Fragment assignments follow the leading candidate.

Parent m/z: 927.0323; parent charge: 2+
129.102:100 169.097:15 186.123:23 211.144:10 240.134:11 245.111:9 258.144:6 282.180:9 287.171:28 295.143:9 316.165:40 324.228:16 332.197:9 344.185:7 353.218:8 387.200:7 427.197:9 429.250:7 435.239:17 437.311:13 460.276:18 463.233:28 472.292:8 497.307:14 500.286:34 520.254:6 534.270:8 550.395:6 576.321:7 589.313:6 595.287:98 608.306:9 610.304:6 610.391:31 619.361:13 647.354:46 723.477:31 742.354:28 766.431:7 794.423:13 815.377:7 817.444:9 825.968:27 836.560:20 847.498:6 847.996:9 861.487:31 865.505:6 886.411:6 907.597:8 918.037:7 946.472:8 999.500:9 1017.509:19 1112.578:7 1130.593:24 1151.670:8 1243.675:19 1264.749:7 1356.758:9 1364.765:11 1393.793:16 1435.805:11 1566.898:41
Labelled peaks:
y4: 460.276
y5: 589.313
y8: 946.472
y9: 1017.509
y10: 1130.593
y11: 1243.675
y12: 1356.758
y14: 1566.898
y15(2+): 847.996
b3: 287.171
b5: 497.307
b6: 610.391
b7: 723.477
b8: 836.560
b9: 907.597
b11: 1151.670
b12: 1264.749
b13: 1393.793
b15(2+): 825.968
b16(2+): 861.487
y9-H2O: 999.500
y10-H2O: 1112.578
parent-H2O(2+): 918.037
int. PLL: 324.228
int. PLLI: 437.311
int. PLLII: 550.395
Rank 1: TGKPLLIIAEDIEKEAL (confident)
Elemental formula: C84H145N19O27
Error: -3.1 ppm
Matched intensity: 39%
Bonds covered: 12 of 16
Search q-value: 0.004
Termini: one end was not made by the enzyme
Residues whose order the peaks leave open: T1-G2, P4-L5, E10-D11, K14-E15

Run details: Sample details: organism: Synechococcus; treatment: cyanophage infection. Proteolysis was carried out with trypsin. Recorded with HCD fragmentation (instrument: Q Exactive).